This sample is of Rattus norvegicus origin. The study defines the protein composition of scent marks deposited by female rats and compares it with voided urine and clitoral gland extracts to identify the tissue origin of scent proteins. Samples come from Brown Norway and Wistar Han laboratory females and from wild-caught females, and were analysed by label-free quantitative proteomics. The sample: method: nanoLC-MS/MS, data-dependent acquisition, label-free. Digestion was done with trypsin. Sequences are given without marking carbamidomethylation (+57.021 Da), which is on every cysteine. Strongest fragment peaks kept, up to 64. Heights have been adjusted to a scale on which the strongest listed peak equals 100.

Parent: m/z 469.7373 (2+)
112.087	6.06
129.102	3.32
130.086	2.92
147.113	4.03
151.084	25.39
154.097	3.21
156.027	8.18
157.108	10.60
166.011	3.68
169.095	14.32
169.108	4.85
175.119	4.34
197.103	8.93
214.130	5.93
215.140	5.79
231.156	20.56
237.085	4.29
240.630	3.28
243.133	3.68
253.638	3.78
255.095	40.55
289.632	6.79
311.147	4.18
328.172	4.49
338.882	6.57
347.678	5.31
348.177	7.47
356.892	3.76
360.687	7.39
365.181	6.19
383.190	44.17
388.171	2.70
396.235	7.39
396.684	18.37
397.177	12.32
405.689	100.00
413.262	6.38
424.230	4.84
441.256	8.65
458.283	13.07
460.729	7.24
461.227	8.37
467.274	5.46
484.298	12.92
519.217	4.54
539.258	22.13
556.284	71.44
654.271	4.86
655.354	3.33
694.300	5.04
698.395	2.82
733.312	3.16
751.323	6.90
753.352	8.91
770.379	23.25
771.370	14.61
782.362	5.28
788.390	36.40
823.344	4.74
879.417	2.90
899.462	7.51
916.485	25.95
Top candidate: RGNLDVDK and a sodium ion in place of a proton (+21.982 Da), position not fixed by the fragments (confidence 90%)
Marked peaks: 147.113 -> y1, 383.190 -> y3, 782.362 -> y7, 214.130 -> b2, 328.172 -> b3, 441.256 -> b4, 556.284 -> b5, 655.354 -> b6, 396.684 -> b7²⁺, 129.102 -> y1-H2O, 130.086 -> y1-NH3, 365.181 -> y3-H2O, 197.103 -> b2-NH3, 311.147 -> b3-NH3, 424.230 -> b4-NH3, 539.258 -> b5-NH3, 388.171 -> b7-NH3²⁺, 413.262 -> a4, 460.729 -> parent-H2O²⁺, 461.227 -> parent-NH3²⁺, 112.087 -> imm(R-NH3)